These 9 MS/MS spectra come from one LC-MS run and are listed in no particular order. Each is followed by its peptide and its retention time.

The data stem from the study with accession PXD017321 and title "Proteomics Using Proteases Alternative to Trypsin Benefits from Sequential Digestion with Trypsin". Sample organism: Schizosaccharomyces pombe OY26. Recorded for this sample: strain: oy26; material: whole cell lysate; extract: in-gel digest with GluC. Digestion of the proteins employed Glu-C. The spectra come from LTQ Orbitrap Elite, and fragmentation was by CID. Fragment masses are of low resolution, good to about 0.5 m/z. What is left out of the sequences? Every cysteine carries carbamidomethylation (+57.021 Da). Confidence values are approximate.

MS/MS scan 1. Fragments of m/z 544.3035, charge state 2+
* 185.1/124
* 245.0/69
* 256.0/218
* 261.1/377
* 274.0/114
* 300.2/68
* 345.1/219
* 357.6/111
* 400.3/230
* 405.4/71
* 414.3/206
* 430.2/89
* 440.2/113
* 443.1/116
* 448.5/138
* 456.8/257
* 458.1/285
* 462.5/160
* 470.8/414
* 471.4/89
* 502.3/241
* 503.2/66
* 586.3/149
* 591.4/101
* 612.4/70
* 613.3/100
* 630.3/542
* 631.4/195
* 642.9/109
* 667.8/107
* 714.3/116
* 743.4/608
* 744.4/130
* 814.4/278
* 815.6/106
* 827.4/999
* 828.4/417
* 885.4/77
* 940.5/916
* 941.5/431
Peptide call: DSAALQKLLE
Certainty: 99%
Assignments: 261.1 -> y2, 502.3 -> y4, 630.3 -> y5, 743.4 -> y6, 814.4 -> y7, 885.4 -> y8, 443.1 -> y8++, 274.0 -> b3, 345.1 -> b4, 458.1 -> b5, 586.3 -> b6, 714.3 -> b7, 357.6 -> b7++, 827.4 -> b8, 414.3 -> b8++, 940.5 -> b9, 470.8 -> b9++, 612.4 -> y5-H2O, 613.3 -> y5-NH3, 185.1 -> b2-H2O, 256.0 -> b3-H2O, 440.2 -> b5-H2O, 405.4 -> b8-H2O++, 430.2 -> a5, 503.2 -> y4 M+1, 631.4 -> y5 M+1, 744.4 -> y6 M+1, 828.4 -> b8 M+1, 941.5 -> b9 M+1
Eluted at 91.2 min

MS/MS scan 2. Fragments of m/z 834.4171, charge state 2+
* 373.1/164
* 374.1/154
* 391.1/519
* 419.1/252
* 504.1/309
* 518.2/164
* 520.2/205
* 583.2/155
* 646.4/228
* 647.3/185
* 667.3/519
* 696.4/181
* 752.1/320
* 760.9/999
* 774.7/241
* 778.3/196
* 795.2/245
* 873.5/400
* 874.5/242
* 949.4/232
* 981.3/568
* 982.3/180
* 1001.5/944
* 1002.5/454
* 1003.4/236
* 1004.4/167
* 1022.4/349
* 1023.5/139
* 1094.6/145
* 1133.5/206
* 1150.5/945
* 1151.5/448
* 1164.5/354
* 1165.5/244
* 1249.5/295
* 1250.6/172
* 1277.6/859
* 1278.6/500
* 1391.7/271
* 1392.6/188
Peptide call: VDGFVGAKVQYLNEE
Certainty: 99%
Assignments: 391.1 -> y3, 504.1 -> y4, 667.3 -> y5, 795.2 -> y6, 1022.4 -> y8, 1150.5 -> y10, 1249.5 -> y11, 419.1 -> b4, 518.2 -> b5, 646.4 -> b7, 873.5 -> b9, 1001.5 -> b10, 1164.5 -> b11, 1277.6 -> b12, 1391.7 -> b13, 696.4 -> b13++, 760.9 -> b14++, 373.1 -> y3-H2O, 778.3 -> y6-NH3, 1133.5 -> y10-NH3, 874.5 -> b9 M+1, 1002.5 -> b10 M+1, 1023.5 -> y8 M+1, 1151.5 -> y10 M+1, 1165.5 -> b11 M+1, 1250.6 -> y11 M+1, 1278.6 -> b12 M+1, 1392.6 -> b13 M+1
Eluted at 86.3 min

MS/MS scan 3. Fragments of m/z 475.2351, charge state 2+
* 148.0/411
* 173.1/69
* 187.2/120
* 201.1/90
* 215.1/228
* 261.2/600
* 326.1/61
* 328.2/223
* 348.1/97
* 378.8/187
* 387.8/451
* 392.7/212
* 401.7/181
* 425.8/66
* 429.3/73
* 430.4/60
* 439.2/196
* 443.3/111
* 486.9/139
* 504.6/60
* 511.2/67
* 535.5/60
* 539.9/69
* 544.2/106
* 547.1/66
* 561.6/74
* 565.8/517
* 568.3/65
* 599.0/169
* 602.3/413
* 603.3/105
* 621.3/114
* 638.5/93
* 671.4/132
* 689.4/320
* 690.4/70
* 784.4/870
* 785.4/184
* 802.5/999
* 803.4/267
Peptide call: STHLYSLE
Certainty: 99%
Assignments: 148.0 -> y1, 261.2 -> y2, 348.1 -> y3, 511.2 -> y4, 326.1 -> b3, 439.2 -> b4, 602.3 -> b5, 689.4 -> b6, 802.5 -> b7, 401.7 -> b7++, 671.4 -> b6-H2O, 784.4 -> b7-H2O, 603.3 -> b5 M+1, 690.4 -> b6 M+1, 785.4 -> b7-H2O M+1, 803.4 -> b7 M+1
Eluted at 62.2 min

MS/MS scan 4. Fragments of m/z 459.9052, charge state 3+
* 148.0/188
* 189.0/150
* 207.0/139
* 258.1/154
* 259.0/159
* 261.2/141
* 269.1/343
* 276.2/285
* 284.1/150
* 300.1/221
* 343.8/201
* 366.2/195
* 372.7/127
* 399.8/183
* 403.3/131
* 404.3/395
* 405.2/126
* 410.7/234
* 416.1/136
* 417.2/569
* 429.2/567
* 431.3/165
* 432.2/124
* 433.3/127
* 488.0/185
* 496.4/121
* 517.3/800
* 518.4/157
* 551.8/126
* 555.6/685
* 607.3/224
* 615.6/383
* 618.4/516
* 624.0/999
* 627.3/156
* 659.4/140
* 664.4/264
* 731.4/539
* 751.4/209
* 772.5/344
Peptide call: MHKMVSFIKQE
Certainty: 99%
Assignments: 148.0 -> y1, 276.2 -> y2, 404.3 -> y3, 517.3 -> y4, 664.4 -> y5, 751.4 -> y6, 555.6 -> y9++, 624.0 -> y10++, 269.1 -> b2, 627.3 -> b5, 431.3 -> b7++, 488.0 -> b8++, 551.8 -> b9++, 258.1 -> y2-H2O, 405.2 -> y3 M+1, 518.4 -> y4 M+1
Eluted at 49.4 min

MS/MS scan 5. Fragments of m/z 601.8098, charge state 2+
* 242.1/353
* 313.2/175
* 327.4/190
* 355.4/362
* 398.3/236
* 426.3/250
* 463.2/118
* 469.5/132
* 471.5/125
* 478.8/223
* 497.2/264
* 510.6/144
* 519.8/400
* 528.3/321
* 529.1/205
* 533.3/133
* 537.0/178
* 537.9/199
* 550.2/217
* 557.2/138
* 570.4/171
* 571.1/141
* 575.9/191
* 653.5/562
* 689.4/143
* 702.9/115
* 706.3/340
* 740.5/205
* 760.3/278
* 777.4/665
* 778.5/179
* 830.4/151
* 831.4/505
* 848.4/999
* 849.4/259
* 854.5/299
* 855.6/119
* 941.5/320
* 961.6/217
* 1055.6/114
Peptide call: GALIAARSNSNE
Certainty: 99%
Assignments: 463.2 -> y4, 550.2 -> y5, 706.3 -> y6, 777.4 -> y7, 848.4 -> y8, 961.6 -> y9, 537.9 -> y10++, 242.1 -> b3, 355.4 -> b4, 426.3 -> b5, 497.2 -> b6, 653.5 -> b7, 740.5 -> b8, 854.5 -> b9, 941.5 -> b10, 471.5 -> b10++, 1055.6 -> b11, 528.3 -> b11++, 533.3 -> y5-NH3, 689.4 -> y6-NH3, 760.3 -> y7-NH3, 830.4 -> y8-H2O, 831.4 -> y8-NH3, 398.3 -> a5, 327.4 -> b7++ or a4, 778.5 -> y7 M+1, 849.4 -> y8 M+1, 855.6 -> b9 M+1
Eluted at 45.9 min

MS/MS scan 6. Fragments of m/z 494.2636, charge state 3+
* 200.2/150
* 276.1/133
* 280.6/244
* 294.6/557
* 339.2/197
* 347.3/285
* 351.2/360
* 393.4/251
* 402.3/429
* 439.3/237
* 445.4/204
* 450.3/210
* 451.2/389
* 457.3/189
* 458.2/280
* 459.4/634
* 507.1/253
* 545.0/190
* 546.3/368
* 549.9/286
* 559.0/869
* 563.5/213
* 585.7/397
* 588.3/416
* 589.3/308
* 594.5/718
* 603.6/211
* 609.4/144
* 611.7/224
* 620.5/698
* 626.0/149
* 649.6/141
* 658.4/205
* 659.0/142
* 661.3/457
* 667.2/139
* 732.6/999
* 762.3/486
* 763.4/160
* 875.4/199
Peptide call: QLNLHLTDAQAKE
Certainty: 99%
Assignments: 276.1 -> y2, 347.3 -> y3, 546.3 -> y5, 661.3 -> y6, 762.3 -> y7, 875.4 -> y8, 507.1 -> y9++, 563.5 -> y10++, 620.5 -> y11++, 603.6 -> b11++, 445.4 -> b12+++, 457.3 -> y4-H2O, 458.2 -> y4-NH3, 339.2 -> b3-NH3, 451.2 -> b4-H2O, 588.3 -> b5-H2O, 459.4 -> b8-H2O++, 559.0 -> b10-H2O++, 594.5 -> b11-H2O++, 658.4 -> b12-H2O++, 763.4 -> y7 M+1
Eluted at 62.1 min

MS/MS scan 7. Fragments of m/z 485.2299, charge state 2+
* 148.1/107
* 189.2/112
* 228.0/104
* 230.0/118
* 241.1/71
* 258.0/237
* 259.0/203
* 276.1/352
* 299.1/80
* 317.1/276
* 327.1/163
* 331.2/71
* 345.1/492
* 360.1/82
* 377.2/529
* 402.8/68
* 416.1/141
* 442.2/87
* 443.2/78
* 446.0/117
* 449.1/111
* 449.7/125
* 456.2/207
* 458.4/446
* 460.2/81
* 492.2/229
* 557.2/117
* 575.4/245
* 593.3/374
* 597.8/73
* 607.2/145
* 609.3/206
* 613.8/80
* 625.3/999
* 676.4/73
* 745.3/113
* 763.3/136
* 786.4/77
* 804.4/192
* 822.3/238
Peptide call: STGVFTTQE
Certainty: 99%
Assignments: 148.1 -> y1, 276.1 -> y2, 377.2 -> y3, 625.3 -> y5, 189.2 -> b2, 345.1 -> b4, 492.2 -> b5, 593.3 -> b6, 822.3 -> b8, 258.0 -> y2-H2O, 360.1 -> y3-NH3, 460.2 -> y4-H2O, 607.2 -> y5-H2O, 763.3 -> y7-H2O, 228.0 -> b3-H2O, 327.1 -> b4-H2O, 676.4 -> b7-H2O, 804.4 -> b8-H2O, 317.1 -> a4
Eluted at 67.0 min

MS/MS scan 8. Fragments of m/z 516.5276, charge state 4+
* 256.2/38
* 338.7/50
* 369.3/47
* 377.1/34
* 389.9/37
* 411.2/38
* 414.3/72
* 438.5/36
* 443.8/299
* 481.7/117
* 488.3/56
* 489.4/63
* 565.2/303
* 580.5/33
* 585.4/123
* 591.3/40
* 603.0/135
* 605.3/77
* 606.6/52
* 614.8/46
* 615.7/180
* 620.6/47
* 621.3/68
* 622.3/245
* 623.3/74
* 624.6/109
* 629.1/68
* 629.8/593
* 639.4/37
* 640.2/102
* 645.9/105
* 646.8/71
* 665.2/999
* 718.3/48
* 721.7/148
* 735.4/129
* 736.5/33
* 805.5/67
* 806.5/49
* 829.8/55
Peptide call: KYNTDIAEDLRQKIRAE
Certainty: 99%
Assignments: 488.3 -> y4, 565.2 -> y9++, 629.8 -> y10++, 665.2 -> y11++, 443.8 -> y11+++, 721.7 -> y12++, 481.7 -> y12+++, 645.9 -> y16+++, 622.3 -> b5, 735.4 -> b6, 615.7 -> b15+++, 605.3 -> b5-NH3, 623.3 -> b5 M+1, 736.5 -> b6 M+1
Eluted at 68.3 min

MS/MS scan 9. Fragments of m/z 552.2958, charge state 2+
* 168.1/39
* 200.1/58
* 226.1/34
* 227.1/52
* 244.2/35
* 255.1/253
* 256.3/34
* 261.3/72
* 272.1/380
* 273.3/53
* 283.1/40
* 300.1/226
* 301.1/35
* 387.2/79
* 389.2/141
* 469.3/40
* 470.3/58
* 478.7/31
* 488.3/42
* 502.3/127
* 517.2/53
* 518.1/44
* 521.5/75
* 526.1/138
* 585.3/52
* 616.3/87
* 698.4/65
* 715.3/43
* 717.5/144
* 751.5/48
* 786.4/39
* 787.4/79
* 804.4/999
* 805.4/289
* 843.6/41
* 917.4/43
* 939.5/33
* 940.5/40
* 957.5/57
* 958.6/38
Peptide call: WLSTNLKNQ
Certainty: 99%
Assignments: 389.2 -> y3, 502.3 -> y4, 616.3 -> y5, 717.5 -> y6, 804.4 -> y7, 917.4 -> y8, 300.1 -> b2, 387.2 -> b3, 488.3 -> b4, 715.3 -> b6, 843.6 -> b7, 957.5 -> b8, 786.4 -> y7-H2O, 787.4 -> y7-NH3, 283.1 -> b2-NH3, 470.3 -> b4-H2O, 585.3 -> b5-NH3, 698.4 -> b6-NH3, 939.5 -> b8-H2O, 940.5 -> b8-NH3, 272.1 -> a2, 805.4 -> y7 M+1, 958.6 -> b8 M+1
Eluted at 62.8 min